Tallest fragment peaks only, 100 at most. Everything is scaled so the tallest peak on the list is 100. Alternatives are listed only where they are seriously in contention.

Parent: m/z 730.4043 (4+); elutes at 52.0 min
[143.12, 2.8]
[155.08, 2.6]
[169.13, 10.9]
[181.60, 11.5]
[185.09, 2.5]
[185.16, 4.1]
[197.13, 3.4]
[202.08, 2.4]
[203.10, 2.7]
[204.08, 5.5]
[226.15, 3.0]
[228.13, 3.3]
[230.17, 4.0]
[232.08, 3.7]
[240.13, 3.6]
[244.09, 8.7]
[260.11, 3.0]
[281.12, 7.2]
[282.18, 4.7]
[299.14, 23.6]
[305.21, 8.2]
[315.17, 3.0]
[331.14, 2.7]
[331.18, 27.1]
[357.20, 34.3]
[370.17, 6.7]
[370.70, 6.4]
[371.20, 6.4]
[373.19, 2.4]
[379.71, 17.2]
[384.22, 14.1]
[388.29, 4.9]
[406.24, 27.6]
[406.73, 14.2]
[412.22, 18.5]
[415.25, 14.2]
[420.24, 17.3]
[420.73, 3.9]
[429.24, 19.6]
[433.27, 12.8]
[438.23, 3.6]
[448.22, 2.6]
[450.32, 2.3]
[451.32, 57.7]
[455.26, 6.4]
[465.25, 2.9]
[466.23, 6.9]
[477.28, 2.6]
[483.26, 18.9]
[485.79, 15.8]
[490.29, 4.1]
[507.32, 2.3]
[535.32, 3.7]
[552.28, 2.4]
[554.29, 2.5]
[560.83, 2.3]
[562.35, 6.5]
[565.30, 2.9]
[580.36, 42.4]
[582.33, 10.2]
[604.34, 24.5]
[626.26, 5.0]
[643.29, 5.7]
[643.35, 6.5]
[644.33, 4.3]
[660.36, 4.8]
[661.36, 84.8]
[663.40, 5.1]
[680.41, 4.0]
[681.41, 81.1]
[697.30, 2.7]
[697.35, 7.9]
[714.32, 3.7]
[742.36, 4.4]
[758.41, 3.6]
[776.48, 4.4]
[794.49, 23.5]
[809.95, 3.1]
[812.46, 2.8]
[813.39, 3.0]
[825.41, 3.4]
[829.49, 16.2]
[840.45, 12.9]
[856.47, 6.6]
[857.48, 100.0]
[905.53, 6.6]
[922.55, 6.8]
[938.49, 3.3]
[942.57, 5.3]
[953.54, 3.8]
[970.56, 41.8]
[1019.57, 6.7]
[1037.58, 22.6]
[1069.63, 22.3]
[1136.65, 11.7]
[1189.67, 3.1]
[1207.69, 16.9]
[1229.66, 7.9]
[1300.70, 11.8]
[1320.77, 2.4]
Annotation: 857.48: b6 | 661.36: b4 | 681.41: y3 | 451.32: y1 | 580.36: y2 | 970.56: b7 | 604.34: b3 | 299.14: internal PSN | 794.49: y4 | 1037.58: y6 | 1069.63: b8 | 483.26: internal PSNIA | 412.22: internal PSNI | 1207.69: y8 | 829.49: a6 | 840.45: b6-NH3 | 433.27: b1 | 1300.70: b10 | 1136.65: y7 | 169.13: internal PV-CO | 582.33: internal PSNIAV | 244.09: internal DQ | 305.21: whole tag | 1229.66: b9 | 281.12: internal PSN-H2O | 922.55: y5 | 370.17: internal APSN | 1019.57: y6-H2O | 905.53: y5-NH3 | 643.35: b4-H2O | 562.35: y2-H2O | 204.08: internal C[+57.0215]A-CO | 942.57: a7 | 663.40: y3-H2O | 776.48: y4-H2O | 644.33: b4-NH3 | 490.29: b2 | 953.54: b7-NH3 | 232.08: internal C[+57.0215]A | 758.41: b5 | 197.13: internal PV | 228.13: internal NI | 1189.67: y8-H2O | 809.95: y12^2+ | 260.11: internal VC[+57.0215] | 315.17: internal SNI | 331.14: internal VC[+57.0215]A | 155.08: internal GP | 185.09: internal PS | 373.19: internal LVC[+57.0215] | 202.08: internal SN | 1320.77: y9
What it could be:
  [+304.2071]-QGNGPVLVC[+57.0215]APSNIAVDQLTEK[+304.2071]	0.99
Calculated mass: 2917.5828 Da | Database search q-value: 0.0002 | Protein: Regulator of nonsense transcripts 1 (Upf1, Q9EPU0) | Order not shown by the fragments: P11-N13

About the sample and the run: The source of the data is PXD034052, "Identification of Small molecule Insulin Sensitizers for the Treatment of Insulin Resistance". The sample was taken from Mus musculus. Conditions of this sample: multiplex: pooled TMTpro-16plex channels of mixed experimental conditions. enzyme=trypsin. Instrument: Orbitrap Eclipse, HCD.